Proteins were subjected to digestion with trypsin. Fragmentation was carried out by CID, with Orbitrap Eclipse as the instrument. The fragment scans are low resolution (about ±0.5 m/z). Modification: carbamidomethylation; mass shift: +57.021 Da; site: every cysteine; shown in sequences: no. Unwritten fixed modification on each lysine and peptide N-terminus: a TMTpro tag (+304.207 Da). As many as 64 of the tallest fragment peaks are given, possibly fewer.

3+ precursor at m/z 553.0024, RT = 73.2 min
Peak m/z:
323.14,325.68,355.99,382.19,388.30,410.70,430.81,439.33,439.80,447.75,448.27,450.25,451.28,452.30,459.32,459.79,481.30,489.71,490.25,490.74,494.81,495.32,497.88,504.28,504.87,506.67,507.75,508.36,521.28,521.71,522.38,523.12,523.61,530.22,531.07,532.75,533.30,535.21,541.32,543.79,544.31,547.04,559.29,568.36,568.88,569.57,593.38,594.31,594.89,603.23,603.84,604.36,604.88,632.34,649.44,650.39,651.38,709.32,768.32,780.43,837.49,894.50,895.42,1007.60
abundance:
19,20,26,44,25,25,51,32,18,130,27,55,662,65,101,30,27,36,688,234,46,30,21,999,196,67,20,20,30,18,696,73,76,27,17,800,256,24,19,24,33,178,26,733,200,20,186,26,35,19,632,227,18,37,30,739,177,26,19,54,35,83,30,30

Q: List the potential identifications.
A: FLDLDRAAK
Est. probability: 0.99

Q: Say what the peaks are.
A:
y1	451.28
y2-H2O	504.28
y2	522.38
b6(2+)	532.75
b7(2+)	568.36
y3	593.38
y3 13C	594.31
b8(2+) or y8(2+)	603.84

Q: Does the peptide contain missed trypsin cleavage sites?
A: Missed sites: 1, after R6.